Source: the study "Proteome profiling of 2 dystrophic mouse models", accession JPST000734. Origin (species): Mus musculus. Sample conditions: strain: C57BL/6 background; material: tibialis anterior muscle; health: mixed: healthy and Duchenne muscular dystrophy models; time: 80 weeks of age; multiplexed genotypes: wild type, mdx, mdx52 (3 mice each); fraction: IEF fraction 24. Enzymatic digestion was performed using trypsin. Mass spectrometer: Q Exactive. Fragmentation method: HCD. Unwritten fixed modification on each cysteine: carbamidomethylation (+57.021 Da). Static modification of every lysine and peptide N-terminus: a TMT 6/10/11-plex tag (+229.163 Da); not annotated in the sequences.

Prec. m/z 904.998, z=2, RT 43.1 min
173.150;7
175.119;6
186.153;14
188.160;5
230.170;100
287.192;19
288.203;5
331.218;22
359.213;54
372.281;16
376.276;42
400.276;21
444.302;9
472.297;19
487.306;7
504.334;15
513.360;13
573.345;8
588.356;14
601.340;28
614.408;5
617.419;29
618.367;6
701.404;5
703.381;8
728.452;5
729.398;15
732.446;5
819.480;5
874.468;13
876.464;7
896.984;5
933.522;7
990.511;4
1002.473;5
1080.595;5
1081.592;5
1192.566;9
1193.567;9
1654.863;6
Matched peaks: y1 = 376.276 | y2 = 504.334 | y3 = 617.419 | y4 = 732.446 | y5 = 819.480 | y6 = 933.522 | y7 = 1080.595 | b1 = 359.213 | b2 = 472.297 | b3 = 601.340 | b4 = 729.398 | b5 = 876.464 | b6 = 990.511 | b8 = 1192.566 | y2-17 = 487.306 | a1 = 331.218 | a2 = 444.302 | a3 = 573.345 | a4 = 701.404 | tag ion = 230.170 | y7 isotope = 1081.592 | b8 isotope = 1193.567
Proposed peptide: ELEQFNSDIQK
Est. probability: 99%
PTMs: only the fixed ones; Share of listed intensity explained: 70%; Backbone bonds with an ion: 10 of 10; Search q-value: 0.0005; Neutral mass: 1807.981 Da; Order taken from the database: none